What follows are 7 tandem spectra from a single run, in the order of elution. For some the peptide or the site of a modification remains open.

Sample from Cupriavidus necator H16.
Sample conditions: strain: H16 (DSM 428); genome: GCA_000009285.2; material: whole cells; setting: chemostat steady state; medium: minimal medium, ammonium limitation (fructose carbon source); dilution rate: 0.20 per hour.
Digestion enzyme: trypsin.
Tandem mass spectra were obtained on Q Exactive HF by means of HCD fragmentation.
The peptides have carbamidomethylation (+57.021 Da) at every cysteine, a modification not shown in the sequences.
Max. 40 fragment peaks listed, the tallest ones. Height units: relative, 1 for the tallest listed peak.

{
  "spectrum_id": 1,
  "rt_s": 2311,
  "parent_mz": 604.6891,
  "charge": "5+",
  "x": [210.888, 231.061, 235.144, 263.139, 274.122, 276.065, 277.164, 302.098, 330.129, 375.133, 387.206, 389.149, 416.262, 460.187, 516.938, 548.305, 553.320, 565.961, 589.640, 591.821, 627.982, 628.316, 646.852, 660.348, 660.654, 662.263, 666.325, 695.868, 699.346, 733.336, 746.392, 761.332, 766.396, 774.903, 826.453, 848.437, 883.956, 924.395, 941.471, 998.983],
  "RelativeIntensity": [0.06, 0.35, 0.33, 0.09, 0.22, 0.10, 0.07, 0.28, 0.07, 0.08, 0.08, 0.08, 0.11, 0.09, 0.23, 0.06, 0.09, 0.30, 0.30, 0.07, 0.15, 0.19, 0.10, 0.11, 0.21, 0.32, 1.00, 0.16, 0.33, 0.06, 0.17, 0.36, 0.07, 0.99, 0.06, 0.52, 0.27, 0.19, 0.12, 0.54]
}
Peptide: MAALCDVYVN[Deamidated]DAFGTAHRAEATTHGIAR
Assignment confidence: good
Precursor error: +0.5 ppm
Interpreted peaks: int. N[Deamidated]D (231.061); int. VY-CO (235.144); int. VY (263.139); b3 (274.122); int. CD (276.065); y5^2 (277.164); int. N[Deamidated]DA (302.098); int. VN[Deamidated]D (330.129); int. CDV (375.133); b4 (387.206); int. LCD (389.149); y4 (416.262); int. ALCD (460.187); y15^3 (516.938); y5 (553.320); y16^3 (565.961); y17^3 (589.640); y11^2 (591.821); y18^3 (627.982); y18^3 isotope (628.316); y12^2 (660.348); b6 (662.263); y19^3 (666.325); y13^2 (695.868); y20^3 (699.346); a7 (733.336); y14^2 (746.392); b7 (761.332); y15-NH3^2 (766.396); y15^2 (774.903); y8 (826.453); y16^2 (848.437); y17^2 (883.956); b8 (924.395); y18^2 (941.471); y19^2 (998.983)

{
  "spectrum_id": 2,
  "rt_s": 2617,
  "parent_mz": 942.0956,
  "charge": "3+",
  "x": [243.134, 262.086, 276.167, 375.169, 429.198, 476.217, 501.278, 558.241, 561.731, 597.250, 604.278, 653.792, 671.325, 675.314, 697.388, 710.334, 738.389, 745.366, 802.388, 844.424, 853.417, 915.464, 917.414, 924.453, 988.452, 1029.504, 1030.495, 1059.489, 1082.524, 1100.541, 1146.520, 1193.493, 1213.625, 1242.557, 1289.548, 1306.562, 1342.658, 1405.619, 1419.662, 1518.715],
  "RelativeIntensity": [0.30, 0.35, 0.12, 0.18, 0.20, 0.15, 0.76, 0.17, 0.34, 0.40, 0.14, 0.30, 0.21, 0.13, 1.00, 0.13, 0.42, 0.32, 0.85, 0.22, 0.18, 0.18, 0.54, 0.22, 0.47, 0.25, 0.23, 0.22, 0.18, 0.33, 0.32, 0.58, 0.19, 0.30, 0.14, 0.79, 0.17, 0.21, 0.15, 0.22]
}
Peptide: NMITGAAQM[Dioxidation]DGAILVCSAADGPM[Oxidation]PQTR
Assignment confidence: speculative
Runners-up: NM[Dioxidation]ITGAAQMDGAILVCSAADGPM[Oxidation]PQTR - speculative
Positional isomers that this scan does not fully resolve.
Interpreted peaks (top candidate): y2 (276.167); y4 (501.278); y7-CH4SO (738.389); y6 (745.366); y7 (802.388); y8-CH4SO (853.417); y8 (917.414); y9-CH4SO (924.453); y9 (988.452); y10 (1059.489); y11-CH4SO (1082.524); y11 (1146.520); b12 (1193.493); y12-CH4SO (1242.557); b13-NH3 (1289.548); y13 (1405.619); b14 (1419.662)

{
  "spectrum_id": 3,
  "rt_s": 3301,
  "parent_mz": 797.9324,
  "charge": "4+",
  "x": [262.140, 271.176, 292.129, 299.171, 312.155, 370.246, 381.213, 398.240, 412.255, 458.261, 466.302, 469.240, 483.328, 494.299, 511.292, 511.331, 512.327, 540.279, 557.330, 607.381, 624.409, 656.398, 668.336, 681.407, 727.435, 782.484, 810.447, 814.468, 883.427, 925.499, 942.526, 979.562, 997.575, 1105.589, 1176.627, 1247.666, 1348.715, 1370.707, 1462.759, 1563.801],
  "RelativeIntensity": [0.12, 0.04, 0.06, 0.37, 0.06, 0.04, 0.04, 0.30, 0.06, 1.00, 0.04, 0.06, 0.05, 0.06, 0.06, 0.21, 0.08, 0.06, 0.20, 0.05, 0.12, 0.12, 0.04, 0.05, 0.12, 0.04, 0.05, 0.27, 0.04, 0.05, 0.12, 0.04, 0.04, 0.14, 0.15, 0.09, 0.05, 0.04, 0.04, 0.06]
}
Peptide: ANIVIIGTGGTIAGAGASVTNTAAYQSAVVPVDK via the M+2 peak
Assignment confidence: firm
Interpreted peaks: y2 (262.140); a3 (271.176); int. YQ (292.129); b3 (299.171); int. PVD (312.155); a4 (370.246); b4-NH3 (381.213); b4 (398.240); y4 (458.261); b5-NH3 (494.299); y5 (557.330); b6-NH3 (607.381); b6 (624.409); y6 (656.398); y7 (727.435); b8 (782.484); y8 (814.468); y9-NH3 (925.499); y9 (942.526); b11-H2O (979.562); b11 (997.575); y10 (1105.589); y11 (1176.627); y12 (1247.666); y13 (1348.715); y14 (1462.759); y15 (1563.801)

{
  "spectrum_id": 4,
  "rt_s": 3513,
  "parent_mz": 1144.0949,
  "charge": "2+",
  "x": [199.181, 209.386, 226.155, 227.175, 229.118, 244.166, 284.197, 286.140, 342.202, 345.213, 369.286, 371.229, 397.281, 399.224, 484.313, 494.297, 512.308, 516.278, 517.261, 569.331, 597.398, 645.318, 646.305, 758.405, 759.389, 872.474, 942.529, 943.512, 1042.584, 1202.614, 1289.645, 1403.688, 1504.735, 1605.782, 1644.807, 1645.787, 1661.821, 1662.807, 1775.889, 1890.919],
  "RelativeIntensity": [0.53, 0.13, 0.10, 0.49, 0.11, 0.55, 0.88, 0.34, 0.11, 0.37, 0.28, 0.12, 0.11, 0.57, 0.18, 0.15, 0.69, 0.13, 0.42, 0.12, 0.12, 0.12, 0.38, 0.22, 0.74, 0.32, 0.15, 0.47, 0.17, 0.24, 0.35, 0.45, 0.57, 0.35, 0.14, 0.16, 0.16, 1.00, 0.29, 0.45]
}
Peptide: IIGIDLGTTNSCVAILEGN[Deamidated]TPK
Assignment confidence: firm
Precursor error: -1.1 ppm
Interpreted peaks: a2 (199.181); y2-H2O (226.155); b2 (227.175); int. ID (229.118); y2 (244.166); b3 (284.197); int. GID (286.140); int. IDL (342.202); y3 (345.213); a4 (369.286); b4 (397.281); int. IGID (399.224); a5 (484.313); b5-H2O (494.297); b5 (512.308); y5 (517.261); y12^2 (645.318); y6 (646.305); y7 (759.389); y8 (872.474); y9 (943.512); y10 (1042.584); y11 (1202.614); y12 (1289.645); y13 (1403.688); y14 (1504.735); y15 (1605.782); y16-H2O (1644.807); y16-NH3 (1645.787); y16 (1662.807); y17 (1775.889); y18 (1890.919)

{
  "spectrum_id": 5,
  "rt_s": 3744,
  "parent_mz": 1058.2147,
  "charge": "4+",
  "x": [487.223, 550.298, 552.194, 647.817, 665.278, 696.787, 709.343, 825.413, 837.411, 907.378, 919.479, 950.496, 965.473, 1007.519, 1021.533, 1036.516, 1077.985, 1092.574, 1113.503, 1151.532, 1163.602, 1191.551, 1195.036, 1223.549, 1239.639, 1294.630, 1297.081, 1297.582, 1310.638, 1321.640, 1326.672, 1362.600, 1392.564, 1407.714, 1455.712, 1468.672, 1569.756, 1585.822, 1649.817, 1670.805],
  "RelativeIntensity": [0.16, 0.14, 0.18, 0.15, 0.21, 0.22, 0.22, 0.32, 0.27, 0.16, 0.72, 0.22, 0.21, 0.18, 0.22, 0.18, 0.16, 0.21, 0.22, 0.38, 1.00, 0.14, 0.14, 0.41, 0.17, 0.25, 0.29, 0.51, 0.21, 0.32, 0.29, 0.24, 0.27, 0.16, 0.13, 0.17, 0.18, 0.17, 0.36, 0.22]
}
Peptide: ASDDYLNQGAGDQGLMFGYACDETPELM[Oxidation]PFPIYYAHR via the M+1 peak
Assignment confidence: good
Interpreted peaks: int. PELM[Oxidation] (487.223); b5 (552.194); b6 (665.278); y5 (709.343); y13^2 (825.413); b8 (907.378); y7 (919.479); y17^2 (1077.985); y18^2 (1113.503); y9 (1163.602); y20-CH4SO^2 (1191.551); y19^2 (1195.036); y20^2 (1223.549); y21^2 (1297.081); y21^2 isotope (1297.582); y10 (1310.638); y22^2 (1362.600); b14 (1392.564); y13-CH4SO (1585.822); y13 (1649.817)

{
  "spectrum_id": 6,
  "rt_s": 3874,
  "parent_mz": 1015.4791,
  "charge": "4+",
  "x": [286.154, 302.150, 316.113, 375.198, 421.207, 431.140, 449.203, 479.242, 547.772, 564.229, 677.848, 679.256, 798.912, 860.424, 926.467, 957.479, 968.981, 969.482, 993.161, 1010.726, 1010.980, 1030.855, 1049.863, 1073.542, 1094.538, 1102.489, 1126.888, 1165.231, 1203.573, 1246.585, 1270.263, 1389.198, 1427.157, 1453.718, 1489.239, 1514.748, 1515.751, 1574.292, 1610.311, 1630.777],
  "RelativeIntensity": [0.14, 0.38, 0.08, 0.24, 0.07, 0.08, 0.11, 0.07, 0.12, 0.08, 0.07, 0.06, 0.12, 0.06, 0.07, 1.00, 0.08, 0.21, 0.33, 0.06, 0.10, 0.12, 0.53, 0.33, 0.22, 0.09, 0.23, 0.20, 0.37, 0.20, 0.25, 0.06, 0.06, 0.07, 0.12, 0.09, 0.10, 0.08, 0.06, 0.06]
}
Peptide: FTAEDDCAGLAEEELLERAPQDLELFHPWALDAER via the M+2 peak
Assignment confidence: firm
Interpreted peaks: y2-H2O (286.154); b3-H2O (302.150); int. AED (316.113); y3 (375.198); a4 (421.207); int. AEDD (431.140); b4 (449.203); y8^2 (479.242); y9^2 (547.772); b5 (564.229); y11^2 (677.848); b6 (679.256); y13^2 (798.912); y7 (860.424); y23^3 (926.467); y8 (957.479); y16^2 (968.981); y24^3 (969.482); y25^3 (993.161); p-NH3^4 (1010.726); p-NH3^4 isotope (1010.980); y26^3 (1030.855); y27^3 (1049.863); y28^3 (1073.542); y9 (1094.538); y29^3 (1126.888); y30^3 (1165.231); y31^3 (1203.573); y32^3 (1246.585); y33^3 (1270.263); y23^2 (1389.198); y24^2 (1453.718); y25^2 (1489.239); y27^2 (1574.292)

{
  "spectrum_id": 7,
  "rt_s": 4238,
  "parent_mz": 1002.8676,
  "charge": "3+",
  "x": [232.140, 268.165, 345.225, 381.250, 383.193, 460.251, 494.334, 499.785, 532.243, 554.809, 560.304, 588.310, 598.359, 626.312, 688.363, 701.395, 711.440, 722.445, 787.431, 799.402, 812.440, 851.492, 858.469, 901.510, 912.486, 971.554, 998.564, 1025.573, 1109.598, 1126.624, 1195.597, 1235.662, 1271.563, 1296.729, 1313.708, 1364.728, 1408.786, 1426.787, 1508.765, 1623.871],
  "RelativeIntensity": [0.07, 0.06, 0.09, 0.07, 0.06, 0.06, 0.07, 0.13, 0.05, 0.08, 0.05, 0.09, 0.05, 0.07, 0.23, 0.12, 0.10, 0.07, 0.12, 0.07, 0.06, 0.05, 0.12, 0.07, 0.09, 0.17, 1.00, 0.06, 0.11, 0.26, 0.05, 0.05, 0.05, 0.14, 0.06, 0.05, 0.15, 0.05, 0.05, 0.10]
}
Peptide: ALMSEPGLLILDEPTEGIQPSIIQDIGR via the M+1 peak
Assignment confidence: firm
Interpreted peaks: y2 (232.140); int. PGL (268.165); y3 (345.225); int. PGLL (381.250); y4 (460.251); int. PGLLI (494.334); y9^2 (499.785); b5 (532.243); y10-H2O^2 (554.809); y5 (588.310); int. PTEGIQ (626.312); y6 (701.395); b8 (799.402); y15^2 (812.440); y8 (901.510); b9 (912.486); y9 (998.564); b10 (1025.573); y10-NH3 (1109.598); y10 (1126.624); b12-H2O (1235.662); y12 (1296.729); y15 (1623.871)